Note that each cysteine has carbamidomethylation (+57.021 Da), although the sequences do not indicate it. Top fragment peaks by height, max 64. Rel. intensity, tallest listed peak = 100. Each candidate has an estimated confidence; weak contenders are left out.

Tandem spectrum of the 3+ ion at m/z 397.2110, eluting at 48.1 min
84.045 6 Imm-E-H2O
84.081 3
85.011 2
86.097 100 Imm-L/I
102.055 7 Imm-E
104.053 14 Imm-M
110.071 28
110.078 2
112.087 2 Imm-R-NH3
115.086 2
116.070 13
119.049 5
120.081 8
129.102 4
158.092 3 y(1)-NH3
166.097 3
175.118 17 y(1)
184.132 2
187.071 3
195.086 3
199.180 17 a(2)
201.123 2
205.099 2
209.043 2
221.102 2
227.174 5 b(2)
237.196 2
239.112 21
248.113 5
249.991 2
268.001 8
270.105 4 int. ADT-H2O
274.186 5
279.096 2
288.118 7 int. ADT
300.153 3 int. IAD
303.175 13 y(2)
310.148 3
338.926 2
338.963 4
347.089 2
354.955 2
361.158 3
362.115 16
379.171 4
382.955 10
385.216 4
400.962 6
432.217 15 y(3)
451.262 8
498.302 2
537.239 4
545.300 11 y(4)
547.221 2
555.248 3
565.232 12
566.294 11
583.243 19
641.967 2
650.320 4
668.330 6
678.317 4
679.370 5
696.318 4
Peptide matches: {"LIADTMIEQR": 0.98}
Formula: C50H88N14O17S; Calculated mass: 1188.6173 Da; Matched intensity: 45%; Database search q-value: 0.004; Protein match: Lipoprotein (NITMOv2_0584, A0A0K2G7W4); Measured neutral mass: 1188.611 Da

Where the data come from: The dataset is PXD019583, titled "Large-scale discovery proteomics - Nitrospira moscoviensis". The sample derives from Nitrospira moscoviensis. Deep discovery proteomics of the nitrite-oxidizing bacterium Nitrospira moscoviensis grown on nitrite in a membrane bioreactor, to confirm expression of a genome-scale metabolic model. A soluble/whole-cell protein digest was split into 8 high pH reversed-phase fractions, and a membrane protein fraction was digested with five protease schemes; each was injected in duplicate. Conditions of this sample: run type: fraction series; strain: M-1; genome: NZ_CP011801.1; material: cells; medium: NOB mineral salts medium with nitrite; setting: membrane bioreactor, steady state; extract: soluble protein fraction, high pH reversed-phase fractionated; fraction: high pH fraction 4. Cleaved with trypsin. Analysis was carried out on Q Exactive.